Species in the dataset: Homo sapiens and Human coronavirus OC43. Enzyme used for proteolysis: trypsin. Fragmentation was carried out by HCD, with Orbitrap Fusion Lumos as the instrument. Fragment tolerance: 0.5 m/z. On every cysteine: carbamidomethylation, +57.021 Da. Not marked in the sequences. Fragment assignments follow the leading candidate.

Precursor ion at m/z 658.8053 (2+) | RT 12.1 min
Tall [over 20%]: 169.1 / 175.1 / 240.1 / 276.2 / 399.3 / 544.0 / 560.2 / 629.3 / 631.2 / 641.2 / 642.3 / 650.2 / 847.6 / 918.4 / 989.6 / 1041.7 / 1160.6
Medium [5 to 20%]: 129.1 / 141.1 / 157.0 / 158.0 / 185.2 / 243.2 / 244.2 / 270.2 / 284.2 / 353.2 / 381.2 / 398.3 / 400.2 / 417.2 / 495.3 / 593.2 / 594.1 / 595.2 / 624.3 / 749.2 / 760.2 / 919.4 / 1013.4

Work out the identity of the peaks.
m/z 175.1: y1
m/z 276.2: y2
m/z 1160.6: y9
m/z 417.2: b3
m/z 749.2: b6
m/z 1041.7: b8
m/z 399.3: b3-18
m/z 129.1: a1
m/z 650.2: precursor-18^2

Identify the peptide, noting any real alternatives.
RPYNSMYETR - secure, 99%